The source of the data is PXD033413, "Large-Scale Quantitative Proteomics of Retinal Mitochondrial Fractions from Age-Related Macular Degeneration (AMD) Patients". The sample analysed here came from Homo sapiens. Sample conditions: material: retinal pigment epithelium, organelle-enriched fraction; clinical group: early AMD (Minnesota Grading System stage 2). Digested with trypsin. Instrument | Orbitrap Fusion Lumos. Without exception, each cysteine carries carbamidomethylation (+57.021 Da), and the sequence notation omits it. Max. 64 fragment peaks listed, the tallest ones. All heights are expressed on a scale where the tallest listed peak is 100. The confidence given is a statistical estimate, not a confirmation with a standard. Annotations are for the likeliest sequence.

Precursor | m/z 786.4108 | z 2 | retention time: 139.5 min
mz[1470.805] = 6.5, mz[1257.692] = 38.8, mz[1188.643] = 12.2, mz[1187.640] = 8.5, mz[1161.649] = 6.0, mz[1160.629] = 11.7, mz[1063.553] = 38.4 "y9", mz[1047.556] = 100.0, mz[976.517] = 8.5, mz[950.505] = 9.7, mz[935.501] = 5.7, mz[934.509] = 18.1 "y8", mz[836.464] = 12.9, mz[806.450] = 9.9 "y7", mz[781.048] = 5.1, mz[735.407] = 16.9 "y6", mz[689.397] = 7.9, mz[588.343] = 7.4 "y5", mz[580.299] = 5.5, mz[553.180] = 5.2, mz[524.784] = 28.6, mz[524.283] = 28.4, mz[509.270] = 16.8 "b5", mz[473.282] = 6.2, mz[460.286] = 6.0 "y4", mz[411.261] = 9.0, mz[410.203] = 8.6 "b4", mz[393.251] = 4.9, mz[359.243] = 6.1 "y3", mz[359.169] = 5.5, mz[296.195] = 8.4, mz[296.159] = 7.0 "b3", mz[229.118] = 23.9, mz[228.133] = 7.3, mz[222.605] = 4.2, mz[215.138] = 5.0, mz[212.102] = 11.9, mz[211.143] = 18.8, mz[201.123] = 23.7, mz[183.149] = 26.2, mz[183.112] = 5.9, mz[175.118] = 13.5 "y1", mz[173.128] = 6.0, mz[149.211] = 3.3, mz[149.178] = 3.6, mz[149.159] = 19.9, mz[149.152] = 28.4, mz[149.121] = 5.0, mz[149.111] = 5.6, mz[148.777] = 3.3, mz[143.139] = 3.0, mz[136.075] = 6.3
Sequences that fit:
#1 (-18.01)-EAINVEQAFQTIAR [moderate]
Measured neutral mass: 1570.807 Da